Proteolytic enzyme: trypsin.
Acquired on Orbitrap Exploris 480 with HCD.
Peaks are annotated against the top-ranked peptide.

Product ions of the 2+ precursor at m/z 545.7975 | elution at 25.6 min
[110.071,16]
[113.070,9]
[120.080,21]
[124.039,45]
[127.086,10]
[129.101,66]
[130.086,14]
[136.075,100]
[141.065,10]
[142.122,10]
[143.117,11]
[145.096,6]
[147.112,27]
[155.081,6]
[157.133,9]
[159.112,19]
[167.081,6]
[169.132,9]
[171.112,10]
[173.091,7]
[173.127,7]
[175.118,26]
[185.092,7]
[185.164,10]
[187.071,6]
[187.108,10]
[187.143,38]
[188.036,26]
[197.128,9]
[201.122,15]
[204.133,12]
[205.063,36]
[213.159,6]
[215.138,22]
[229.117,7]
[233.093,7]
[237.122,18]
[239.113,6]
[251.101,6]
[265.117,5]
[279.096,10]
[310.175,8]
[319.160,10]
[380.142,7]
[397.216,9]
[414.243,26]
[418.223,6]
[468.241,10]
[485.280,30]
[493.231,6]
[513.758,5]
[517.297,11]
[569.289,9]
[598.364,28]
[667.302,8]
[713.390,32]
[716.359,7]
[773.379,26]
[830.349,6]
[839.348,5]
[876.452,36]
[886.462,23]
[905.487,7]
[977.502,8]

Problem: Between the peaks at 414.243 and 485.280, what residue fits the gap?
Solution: Delta = 71.037; match: alanine (A) (residue mass 71.037).

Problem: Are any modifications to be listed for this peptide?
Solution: No, none to report.

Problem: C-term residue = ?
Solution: That is arginine (R).

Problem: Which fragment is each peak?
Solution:
* 175.118 = y1
* 414.243 = y4
* 485.280 = y5
* 598.364 = y6
* 713.390 = y7
* 876.452 = y8
* 977.502 = y9
* 215.138 = b2
* 493.231 = b4
* 397.216 = y4-NH3
* 197.128 = b2-H2O
* 187.143 = a2
* 380.142 = TYD internal
* 136.075 = Imm-Y

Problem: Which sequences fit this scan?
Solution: LTYDIAPAAR, probability 99%
Likely interfering peptide: GM[Oxidation]LGFTGTYK (2+, m/z 545.77): y1 147.112, b2 205.063, y2 310.175, y4 468.241, y5 569.289, y6 716.359, y7 773.379, y8 886.462